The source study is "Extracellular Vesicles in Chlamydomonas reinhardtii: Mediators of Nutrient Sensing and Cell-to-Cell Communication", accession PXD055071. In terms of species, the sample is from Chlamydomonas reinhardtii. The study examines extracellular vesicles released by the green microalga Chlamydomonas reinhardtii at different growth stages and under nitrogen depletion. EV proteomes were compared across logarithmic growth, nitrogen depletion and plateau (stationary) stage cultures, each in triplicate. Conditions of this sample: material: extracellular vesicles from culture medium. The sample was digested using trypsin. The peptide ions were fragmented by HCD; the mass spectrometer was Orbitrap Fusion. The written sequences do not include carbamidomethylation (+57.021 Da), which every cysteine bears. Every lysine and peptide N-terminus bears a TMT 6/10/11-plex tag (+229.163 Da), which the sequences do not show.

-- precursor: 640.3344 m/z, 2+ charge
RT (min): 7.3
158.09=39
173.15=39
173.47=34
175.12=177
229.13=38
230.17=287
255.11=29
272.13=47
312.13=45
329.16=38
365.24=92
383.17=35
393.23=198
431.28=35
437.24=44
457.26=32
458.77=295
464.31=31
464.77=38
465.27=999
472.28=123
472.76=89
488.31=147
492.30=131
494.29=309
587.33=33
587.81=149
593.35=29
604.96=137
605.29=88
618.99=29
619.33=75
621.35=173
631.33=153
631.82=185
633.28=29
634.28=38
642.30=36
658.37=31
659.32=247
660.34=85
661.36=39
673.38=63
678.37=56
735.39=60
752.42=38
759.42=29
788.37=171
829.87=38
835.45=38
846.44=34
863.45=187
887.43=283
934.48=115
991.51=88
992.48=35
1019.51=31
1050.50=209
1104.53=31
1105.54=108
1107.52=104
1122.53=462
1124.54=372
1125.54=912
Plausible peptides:
- YVEGGQAGNR: secure
Formula: C51[13C]4H87N16[15N]O18; Mass error: +1.8 ppm; Explained intensity: 35%; Cleavages seen: 9 of 9; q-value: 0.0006; From protein: 60S ribosomal protein L7 (CHLRE_12g537800v5, A0A2K3D598); Residues: 218-227; Measured neutral mass: 1278.654 Da; Cleavage: one end was not made by the enzyme; Residues the ladder does not order: none
Identified fragments: y1-NH3 at 158.09 | y1 at 175.12 | cleaved tag at 230.17 | y2-NH3 at 272.13 | y3-NH3 at 329.16 | a1 at 365.24 | b1 at 393.23 | a2 at 464.31 | b2 at 492.30 | a3 at 593.35 | b3 at 621.35 | precursor-H2O++ at 631.33 | precursor-NH3++ at 631.82 | y7-NH3 at 642.30 | y7 at 659.32 | b4 at 678.37 | b5 at 735.39 | y8 at 788.37 | a6 at 835.45 | b6 at 863.45 | y9 at 887.43 | b7 at 934.48 | b8 at 991.51 | b9 at 1105.54